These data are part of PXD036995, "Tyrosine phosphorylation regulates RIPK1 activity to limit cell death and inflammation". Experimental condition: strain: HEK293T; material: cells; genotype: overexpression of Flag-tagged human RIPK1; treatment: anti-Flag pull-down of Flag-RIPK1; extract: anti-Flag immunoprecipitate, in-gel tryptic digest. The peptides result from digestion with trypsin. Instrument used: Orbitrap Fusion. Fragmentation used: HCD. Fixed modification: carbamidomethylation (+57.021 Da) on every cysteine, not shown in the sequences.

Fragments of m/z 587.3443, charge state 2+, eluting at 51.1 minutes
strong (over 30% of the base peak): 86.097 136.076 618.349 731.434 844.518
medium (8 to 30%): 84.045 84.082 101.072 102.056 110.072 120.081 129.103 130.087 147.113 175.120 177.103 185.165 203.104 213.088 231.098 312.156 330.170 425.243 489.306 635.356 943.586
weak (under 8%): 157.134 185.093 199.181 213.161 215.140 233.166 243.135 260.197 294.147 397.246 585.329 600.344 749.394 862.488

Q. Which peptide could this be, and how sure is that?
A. ETVLIETQLK, probability 0.99

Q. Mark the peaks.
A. 84.045 [immonium E-H2O], 84.082 [immonium K-NH3], 86.097 [immonium L/I], 101.072 [immonium Q], 102.056 [a1], 129.103 [y1-H2O], 130.087 [y1-NH3], 147.113 [y1], 185.165 [int VL-CO], 203.104 [a2], 213.088 [b2-H2O], 213.161 [int VL], 215.140 [int IE-CO], 231.098 [b2], 243.135 [int IE], 260.197 [y2], 312.156 [b3-H2O], 330.170 [b3], 425.243 [b4-H2O], 489.306 [y4], 600.344 [y5-H2O], 618.349 [y5], 731.434 [y6], 844.518 [y7], 943.586 [y8]

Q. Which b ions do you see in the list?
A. b2 and b3.

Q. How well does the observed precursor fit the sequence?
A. The calculated m/z is 587.3399, so the error is +7.5 ppm.

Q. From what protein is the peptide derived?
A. Uncharacterized protein C8orf76 (C8orf76, Q96K31), residues 254 to 263; number of other genes with the same peptide: 1.